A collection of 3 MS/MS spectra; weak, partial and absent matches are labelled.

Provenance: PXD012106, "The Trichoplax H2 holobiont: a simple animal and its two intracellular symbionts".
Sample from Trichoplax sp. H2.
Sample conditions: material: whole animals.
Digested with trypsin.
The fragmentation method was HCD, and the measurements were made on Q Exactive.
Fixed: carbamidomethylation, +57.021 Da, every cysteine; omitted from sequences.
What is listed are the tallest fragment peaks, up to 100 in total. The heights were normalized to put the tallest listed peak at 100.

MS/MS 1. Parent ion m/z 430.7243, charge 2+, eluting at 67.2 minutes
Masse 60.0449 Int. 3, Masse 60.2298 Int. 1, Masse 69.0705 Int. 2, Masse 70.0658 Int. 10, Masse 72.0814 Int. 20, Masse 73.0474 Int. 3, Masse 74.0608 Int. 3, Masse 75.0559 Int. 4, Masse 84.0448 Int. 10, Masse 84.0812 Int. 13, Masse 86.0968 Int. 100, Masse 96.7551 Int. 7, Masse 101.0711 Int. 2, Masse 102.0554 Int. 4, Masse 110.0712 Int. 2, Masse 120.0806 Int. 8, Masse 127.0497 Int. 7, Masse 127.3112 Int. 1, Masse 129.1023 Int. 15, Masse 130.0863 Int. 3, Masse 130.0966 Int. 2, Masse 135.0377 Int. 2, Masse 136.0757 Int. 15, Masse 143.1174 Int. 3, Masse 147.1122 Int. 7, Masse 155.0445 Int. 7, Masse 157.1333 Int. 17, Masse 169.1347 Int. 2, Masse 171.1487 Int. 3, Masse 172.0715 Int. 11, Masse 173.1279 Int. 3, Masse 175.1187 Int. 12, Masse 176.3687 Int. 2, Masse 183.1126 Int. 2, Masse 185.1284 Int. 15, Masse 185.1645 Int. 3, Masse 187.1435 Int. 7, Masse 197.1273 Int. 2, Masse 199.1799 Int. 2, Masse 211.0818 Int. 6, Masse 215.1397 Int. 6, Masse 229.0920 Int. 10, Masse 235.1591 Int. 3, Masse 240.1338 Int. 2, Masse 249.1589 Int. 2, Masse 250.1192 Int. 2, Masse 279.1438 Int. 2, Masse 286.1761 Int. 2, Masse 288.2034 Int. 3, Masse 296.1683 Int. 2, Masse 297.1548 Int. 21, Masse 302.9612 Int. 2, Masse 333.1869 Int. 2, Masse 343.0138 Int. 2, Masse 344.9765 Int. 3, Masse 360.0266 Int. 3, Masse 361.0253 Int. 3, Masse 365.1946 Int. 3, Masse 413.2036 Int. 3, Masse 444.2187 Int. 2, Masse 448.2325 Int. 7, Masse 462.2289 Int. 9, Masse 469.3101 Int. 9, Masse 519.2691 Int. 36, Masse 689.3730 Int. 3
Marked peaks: 175.12 = y1; 288.20 = y2; 448.23 = y3; 519.27 = y4; 689.37 = y6; 172.07 = b2; 229.09 = b3; 155.04 = b2-NH3; 211.08 = b3-H2O; 157.13 = internal IA-CO; 185.13 = internal IA; 86.10 = Imm-L/I
Top candidate: GNGIACIR 99%

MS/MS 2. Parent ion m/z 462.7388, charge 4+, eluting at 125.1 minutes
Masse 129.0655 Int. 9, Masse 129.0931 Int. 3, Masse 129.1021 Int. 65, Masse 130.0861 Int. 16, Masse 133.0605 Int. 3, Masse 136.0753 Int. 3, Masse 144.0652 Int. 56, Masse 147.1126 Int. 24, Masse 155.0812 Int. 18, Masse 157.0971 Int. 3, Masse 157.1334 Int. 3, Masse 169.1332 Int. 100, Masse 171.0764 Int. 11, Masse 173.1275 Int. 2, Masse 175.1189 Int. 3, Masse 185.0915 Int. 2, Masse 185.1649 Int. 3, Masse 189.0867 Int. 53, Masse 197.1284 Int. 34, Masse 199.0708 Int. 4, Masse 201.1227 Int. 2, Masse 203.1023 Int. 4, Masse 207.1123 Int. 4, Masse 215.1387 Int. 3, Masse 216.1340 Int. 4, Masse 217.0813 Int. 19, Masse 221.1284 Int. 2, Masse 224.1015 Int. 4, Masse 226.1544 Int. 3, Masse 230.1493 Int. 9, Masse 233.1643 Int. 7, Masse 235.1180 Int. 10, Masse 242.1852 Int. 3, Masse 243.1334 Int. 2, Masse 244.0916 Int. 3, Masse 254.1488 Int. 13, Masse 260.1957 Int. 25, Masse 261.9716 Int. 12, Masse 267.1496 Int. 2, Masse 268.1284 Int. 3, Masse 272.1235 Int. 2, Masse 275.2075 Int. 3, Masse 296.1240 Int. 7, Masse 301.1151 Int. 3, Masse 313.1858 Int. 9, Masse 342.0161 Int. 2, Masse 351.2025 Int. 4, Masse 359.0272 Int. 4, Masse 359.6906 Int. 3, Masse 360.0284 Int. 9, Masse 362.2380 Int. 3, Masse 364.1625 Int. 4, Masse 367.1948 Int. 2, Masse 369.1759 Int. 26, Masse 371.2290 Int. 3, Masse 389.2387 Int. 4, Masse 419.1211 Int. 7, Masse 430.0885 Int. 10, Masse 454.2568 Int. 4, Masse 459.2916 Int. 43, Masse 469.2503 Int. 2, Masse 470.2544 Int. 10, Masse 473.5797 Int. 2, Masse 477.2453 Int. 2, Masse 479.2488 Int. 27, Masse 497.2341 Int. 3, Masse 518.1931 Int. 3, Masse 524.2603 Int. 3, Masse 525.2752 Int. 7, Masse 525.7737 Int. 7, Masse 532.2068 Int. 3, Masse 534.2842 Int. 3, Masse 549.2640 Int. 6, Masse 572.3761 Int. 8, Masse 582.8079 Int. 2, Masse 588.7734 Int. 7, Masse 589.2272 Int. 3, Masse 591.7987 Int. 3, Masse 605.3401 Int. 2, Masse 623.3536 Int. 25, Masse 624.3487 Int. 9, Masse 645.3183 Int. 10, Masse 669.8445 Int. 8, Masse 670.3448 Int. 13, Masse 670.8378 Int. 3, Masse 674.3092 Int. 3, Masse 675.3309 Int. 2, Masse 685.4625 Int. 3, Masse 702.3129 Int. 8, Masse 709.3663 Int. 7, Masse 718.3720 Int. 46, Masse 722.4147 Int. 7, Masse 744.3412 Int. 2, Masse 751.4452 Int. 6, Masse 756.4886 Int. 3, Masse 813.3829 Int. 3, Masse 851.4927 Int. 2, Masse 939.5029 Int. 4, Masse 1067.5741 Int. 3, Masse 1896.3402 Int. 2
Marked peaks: 147.11 = y1; 260.20 = y2; 389.24 = y3; 623.35 = y5; 751.45 = y6; 939.50 = y8; 470.25 = y8++; 1067.57 = y9; 534.28 = y9++; 591.80 = y10++; 669.84 = y12++; 718.37 = y13++; 479.25 = y13+++; 217.08 = b2; 129.10 = y1-H2O; 130.09 = y1-NH3; 242.19 = y2-H2O; 371.23 = y3-H2O; 605.34 = y5-H2O; 525.28 = y9-H2O++; 525.77 = y9-NH3++; 709.37 = y13-H2O++; 199.07 = b2-H2O; 296.12 = b3-H2O; 549.26 = b6-H2O; 189.09 = a2; 254.15 = internal VPG; 272.12 = internal GVD; 301.12 = internal DQG; 351.20 = internal PVPG; 364.16 = internal PHE; 369.18 = internal PGVD; 477.25 = internal PHEL; 497.23 = internal PGVDQ; 670.34 = y12++ isotope
Top candidate: DTPVPGVDQGMKPHELK 99%

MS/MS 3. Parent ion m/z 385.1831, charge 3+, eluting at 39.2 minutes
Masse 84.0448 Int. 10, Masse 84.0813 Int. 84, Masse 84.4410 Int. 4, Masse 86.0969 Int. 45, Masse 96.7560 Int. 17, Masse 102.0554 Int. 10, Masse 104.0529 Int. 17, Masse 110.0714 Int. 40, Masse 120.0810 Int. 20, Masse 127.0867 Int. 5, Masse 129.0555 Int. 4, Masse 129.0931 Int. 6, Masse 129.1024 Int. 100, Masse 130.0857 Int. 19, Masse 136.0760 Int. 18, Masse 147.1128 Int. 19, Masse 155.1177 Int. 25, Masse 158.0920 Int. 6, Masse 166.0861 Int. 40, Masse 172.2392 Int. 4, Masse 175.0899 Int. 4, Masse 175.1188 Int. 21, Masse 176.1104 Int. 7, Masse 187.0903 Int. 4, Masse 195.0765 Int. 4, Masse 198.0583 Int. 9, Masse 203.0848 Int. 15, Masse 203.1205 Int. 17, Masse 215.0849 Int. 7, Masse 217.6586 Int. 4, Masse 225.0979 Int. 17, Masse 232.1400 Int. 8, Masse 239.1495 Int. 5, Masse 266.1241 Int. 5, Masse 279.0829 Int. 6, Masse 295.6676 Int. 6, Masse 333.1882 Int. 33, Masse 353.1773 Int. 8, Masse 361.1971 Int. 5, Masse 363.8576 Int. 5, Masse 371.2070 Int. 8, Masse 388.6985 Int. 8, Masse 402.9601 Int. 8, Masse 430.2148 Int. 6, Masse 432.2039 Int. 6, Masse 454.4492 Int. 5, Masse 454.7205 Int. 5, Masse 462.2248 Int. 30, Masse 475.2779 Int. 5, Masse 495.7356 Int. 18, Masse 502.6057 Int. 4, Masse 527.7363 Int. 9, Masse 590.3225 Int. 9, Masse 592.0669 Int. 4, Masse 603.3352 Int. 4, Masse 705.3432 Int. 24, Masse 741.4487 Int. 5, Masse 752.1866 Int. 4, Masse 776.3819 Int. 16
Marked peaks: 175.12 = y1; 232.14 = y2; 333.19 = y3; 462.22 = y4; 590.32 = y5; 295.67 = y5++; 705.34 = y6; 353.18 = y6++; 776.38 = y7; 388.70 = y7++; 527.74 = y9++; 158.09 = y1-NH3; 495.74 = y9-CH4SO++; 203.12 = a2; 84.04 = Imm-E-H2O; 84.08 = Imm-K-NH3; 102.06 = Imm-E; 104.05 = Imm-M
Top candidate: VMM[Oxidation]ADKETGR 75%; VM[Oxidation]MADKETGR 20%
These differ only in where the modification sits.